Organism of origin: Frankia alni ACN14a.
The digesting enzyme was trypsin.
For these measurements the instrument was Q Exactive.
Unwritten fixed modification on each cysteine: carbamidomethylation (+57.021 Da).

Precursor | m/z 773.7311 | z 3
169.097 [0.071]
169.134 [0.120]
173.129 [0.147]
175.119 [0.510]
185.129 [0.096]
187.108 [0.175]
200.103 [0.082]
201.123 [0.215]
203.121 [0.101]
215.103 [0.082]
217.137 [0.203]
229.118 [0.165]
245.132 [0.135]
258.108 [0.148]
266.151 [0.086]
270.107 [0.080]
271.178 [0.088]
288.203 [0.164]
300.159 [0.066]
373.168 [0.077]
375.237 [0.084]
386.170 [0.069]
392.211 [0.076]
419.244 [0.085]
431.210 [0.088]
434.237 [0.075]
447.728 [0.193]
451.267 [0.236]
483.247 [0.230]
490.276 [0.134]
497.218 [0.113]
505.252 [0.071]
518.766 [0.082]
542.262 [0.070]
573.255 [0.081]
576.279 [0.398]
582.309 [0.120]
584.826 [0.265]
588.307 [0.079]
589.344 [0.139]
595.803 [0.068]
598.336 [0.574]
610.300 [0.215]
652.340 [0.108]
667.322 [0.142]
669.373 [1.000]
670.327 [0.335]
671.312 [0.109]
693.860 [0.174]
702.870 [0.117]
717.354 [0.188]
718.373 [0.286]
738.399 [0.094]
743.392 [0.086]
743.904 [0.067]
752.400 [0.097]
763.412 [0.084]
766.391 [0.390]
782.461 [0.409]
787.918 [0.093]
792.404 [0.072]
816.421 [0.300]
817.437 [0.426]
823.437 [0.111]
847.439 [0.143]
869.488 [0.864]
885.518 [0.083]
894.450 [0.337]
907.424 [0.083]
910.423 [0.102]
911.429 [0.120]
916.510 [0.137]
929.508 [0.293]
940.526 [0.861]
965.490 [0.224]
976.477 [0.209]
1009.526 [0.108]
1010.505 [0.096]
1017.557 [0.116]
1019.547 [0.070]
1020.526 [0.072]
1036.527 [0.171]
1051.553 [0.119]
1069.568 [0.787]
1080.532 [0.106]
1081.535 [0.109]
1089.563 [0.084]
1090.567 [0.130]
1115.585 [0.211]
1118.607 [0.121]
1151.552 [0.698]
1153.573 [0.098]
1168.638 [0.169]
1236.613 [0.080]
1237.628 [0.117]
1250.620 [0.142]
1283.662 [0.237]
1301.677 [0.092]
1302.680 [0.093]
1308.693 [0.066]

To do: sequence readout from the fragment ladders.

Since the precursor at m/z 773.7311 has charge 3+, its neutral mass is 2318.171 Da.

With water plus a proton (19.018) as the starting point, the y ladder from the C-terminus reads:
y1 175.119: +156.101 = R
y2 288.203: +113.084 = L/I
y3 451.267: +163.064 = Y
y4 598.336: +147.069 = F
y5 669.373: +71.037 = A
y6 782.461: +113.088 = L/I
y7 869.488: +87.027 = S
y8 940.526: +71.038 = A
y9 1069.568: +129.042 = E
y10 1168.638: +99.070 = V
y11 1283.662: +115.024 = D
Delta mass, final y ion to intact peptide (MH+): 1035.52 = unidentified residues

In the b series, reading runs from the N-terminus and begins at a proton (1.007):
b2 245.132: +244.125 = possibly F + P, or L/I + M (order not shown)
b4 497.218: +252.086 = possibly D + H (order not shown)
b5 610.300: +113.082 = L/I
b6 667.322: +57.022 = G
b7 766.391: +99.069 = V
b8 894.450: +128.059 = Q
b9 965.490: +71.040 = A
b10 1036.527: +71.037 = A
b11 1151.552: +115.025 = D
b12 1250.620: +99.068 = V

These steps get as far as {244.125}{252.086}LGVQAADVEASLAFYLR, leaving the gaps open. Read L as L or I.

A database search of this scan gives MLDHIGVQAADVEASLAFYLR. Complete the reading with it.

The gap of 244.125 is ML, calculated 244.125.
The gap of 252.086 is DH, calculated 252.086.
Whole peptide: calculated 2318.173 Da, measured 2318.171.

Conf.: secure, 99%
Fragment matches: y(5) = 669.37 | y(7) = 869.49 | y(8) = 940.53 | y(9) = 1069.57 | b(11) = 1151.55 | y(4) = 598.34 | y(1) = 175.12 | y(6) = 782.46 | b(11)++ = 576.28 | b(7) = 766.39 | b(8) = 894.45 | y(10)++ = 584.83 | y(11) = 1283.66 | y(3) = 451.27 | b(9)++ = 483.25 | b(9) = 965.49 | internal SL = 201.12 | b(5) = 610.30 | a(2) = 217.14 | b(8)++ = 447.73 | internal DV-CO = 187.11 | b(10) = 1036.53 | y(10) = 1168.64 | internal LD = 229.12 | y(2) = 288.20 | internal AAD = 258.11 | internal SL-CO = 173.13 | b(6) = 667.32 | b(12) = 1250.62 | b(2) = 245.13 | a(5) = 582.31 | y(9)-H2O = 1051.55 | b(4) = 497.22 | y(5)-NH3 = 652.34 | internal LA = 185.13 | a(7) = 738.40 | y(2)-NH3 = 271.18 | internal DV = 215.10 | b(10)++ = 518.77 | internal QA = 200.10 | y(3)-NH3 = 434.24 | internal QAAD = 386.17
Apparently also in the isolation window: MVESLQISAQLTTVVEVDVTR (3+, m/z 773.41): y(3) = 375.24 | y(6) = 718.37 | y(7) = 817.44 | y(8) = 916.51 | y(9) = 1017.56 | y(10) = 1118.61 | b(12) = 1301.68